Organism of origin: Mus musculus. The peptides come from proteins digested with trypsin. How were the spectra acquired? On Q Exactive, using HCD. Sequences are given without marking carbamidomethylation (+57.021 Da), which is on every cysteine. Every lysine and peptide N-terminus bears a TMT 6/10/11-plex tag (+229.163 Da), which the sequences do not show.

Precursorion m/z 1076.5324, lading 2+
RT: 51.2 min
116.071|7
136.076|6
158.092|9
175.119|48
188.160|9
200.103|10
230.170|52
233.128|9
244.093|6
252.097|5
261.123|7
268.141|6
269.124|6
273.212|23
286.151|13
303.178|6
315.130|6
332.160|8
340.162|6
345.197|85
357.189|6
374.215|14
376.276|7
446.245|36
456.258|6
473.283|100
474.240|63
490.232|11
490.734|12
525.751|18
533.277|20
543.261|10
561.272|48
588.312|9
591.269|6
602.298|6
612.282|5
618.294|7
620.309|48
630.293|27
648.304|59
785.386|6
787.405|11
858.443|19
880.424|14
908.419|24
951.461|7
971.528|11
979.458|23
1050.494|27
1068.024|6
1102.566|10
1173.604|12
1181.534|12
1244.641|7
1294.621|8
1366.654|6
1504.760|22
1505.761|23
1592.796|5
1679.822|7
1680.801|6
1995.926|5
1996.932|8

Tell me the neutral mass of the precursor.
M = (m/z − 1.00728) × 2 = 2151.050 Da.

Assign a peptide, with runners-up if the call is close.
DESSPYAAMLAAQDVAQR - very high

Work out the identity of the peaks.
473.283 (y(4)) | 345.197 (b(1)) | 474.240 (b(2)) | 648.304 (b(4)) | 230.170 (tag ion) | 620.309 (a(4)) | 175.119 (y(1)) | 561.272 (b(3)) | 446.245 (a(2)) | 1050.494 (b(8)) | 630.293 (b(4)-H2O) | 908.419 (b(6)) | 1505.761 (y(14) isotope) | 979.458 (b(7)) | 1504.760 (y(14)) | 533.277 (a(3)) | 858.443 (y(8)) | 880.424 (a(6)) | 374.215 (y(3)) | 286.151 (y(2)-NH3) | 1173.604 (y(11)) | 1181.534 (b(9)) | 971.528 (y(9)) | 787.405 (y(7)) | 543.261 (b(3)-H2O) | 1102.566 (y(10)) | 200.103 (AQ internal) | 158.092 (y(1)-NH3) | 588.312 (y(5)) | 233.128 (PY-CO internal) | 332.160 (PYA internal) | 1294.621 (b(10)) | 261.123 (PY internal) | 1244.641 (y(12)) | 951.461 (a(7)) | 1068.024 (parent-NH3++) | 303.178 (y(2)) | 315.130 (AQD internal) | 456.258 (y(4)-NH3) | 136.076 (imm Y) | 357.189 (y(3)-NH3) | 244.093 (QD internal)